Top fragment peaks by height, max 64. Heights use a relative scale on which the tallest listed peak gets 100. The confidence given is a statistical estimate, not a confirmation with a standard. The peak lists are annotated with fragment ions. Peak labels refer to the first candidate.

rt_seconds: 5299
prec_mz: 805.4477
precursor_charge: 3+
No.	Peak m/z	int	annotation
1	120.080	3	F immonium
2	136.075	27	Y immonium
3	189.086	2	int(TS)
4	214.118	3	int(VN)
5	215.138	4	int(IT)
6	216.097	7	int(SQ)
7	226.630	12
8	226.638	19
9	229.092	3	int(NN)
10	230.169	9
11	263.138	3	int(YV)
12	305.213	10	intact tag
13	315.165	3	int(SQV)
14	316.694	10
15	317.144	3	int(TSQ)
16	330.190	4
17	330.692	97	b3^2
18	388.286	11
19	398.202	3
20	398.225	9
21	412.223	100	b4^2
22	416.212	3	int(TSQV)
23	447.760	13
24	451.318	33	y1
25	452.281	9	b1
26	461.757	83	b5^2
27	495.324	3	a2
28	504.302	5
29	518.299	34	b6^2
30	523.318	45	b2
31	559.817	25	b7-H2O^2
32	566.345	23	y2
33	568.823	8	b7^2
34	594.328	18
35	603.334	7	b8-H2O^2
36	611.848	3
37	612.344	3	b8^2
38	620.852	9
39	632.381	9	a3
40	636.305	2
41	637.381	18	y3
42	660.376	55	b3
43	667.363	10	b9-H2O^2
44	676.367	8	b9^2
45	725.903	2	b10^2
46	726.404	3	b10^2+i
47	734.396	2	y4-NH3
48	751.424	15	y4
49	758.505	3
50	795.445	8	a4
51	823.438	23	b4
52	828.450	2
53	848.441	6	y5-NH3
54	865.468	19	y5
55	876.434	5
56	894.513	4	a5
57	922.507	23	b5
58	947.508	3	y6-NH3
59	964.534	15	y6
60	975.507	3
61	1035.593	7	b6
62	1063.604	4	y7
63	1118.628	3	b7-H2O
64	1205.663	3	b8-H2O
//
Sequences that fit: {"(+304.21)-FAHYVITSQVVNNADK(+304.21)": 0.99}
PTMs: a TMTpro tag on the N-terminus and a TMTpro tag on K16
Elemental formula: C97[13C]14H174N24[15N]4O31
Precursor error: -1.6 ppm
Intensity explained: 85%
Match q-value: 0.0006
Protein: Inter-alpha-trypsin inhibitor heavy chain H1 (Itih1, Q61702)
Organism: Mus musculus
Precursor neutral mass: 2413.321 Da

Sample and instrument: Organism of origin: Mus musculus. Recorded for this sample: material: tibialis anterior muscle; fraction: 30. Peptides were produced with trypsin as the protease. Tandem mass spectra were obtained on Orbitrap Exploris 480 by means of HCD fragmentation.